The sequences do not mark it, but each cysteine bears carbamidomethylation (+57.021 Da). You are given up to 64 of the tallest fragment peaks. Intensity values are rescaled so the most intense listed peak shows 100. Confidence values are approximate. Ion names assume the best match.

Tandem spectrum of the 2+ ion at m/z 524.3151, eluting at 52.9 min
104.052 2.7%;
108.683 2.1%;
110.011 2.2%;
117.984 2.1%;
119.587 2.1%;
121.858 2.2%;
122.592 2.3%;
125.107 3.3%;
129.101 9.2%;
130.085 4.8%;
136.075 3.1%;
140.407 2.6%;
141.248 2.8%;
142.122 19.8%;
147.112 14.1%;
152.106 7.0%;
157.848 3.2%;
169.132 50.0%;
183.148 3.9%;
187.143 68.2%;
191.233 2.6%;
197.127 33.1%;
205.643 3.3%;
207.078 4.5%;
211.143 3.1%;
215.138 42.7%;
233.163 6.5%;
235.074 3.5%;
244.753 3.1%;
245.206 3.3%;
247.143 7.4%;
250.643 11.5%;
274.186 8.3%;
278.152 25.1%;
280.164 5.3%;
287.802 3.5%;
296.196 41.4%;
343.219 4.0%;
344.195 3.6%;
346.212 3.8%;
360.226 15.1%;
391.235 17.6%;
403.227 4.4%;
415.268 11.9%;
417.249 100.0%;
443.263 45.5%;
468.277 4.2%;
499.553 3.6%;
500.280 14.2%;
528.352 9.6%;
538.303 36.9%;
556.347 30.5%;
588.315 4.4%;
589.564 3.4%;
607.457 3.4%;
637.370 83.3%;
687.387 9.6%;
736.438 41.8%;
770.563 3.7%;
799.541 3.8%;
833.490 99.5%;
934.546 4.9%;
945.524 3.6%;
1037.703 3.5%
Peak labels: 147.112 [y1], 278.152 [y2], 391.235 [y3], 538.303 [y4], 637.370 [y5], 736.438 [y6], 833.490 [y7], 417.249 [y7^2], 934.546 [y8], 215.138 [b2], 129.101 [y1-H2O], 130.085 [y1-NH3], 197.127 [b2-H2O], 187.143 [a2], 247.143 [int(VF)], 296.196 [int(PVV)], 346.212 [int(VVF)], 360.226 [int(VFI)], 443.263 [int(PVVF)], 556.347 [int(PVVFI)], 687.387 [int(PVVFIM)], 104.052 [M immonium]
Best match: ITPVVFIMK
Estimated confidence: 99%
Not ruled out: none close
Modified residues: none; Formula: C51H86N10O11S; Precursor mass error: -4.0 ppm; Backbone bonds with an ion: 8 of 8; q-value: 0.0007; Stretches of unproven order: none

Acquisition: Enzymatic digestion was performed using trypsin. The spectra come from Orbitrap Fusion Lumos, and fragmentation was by HCD.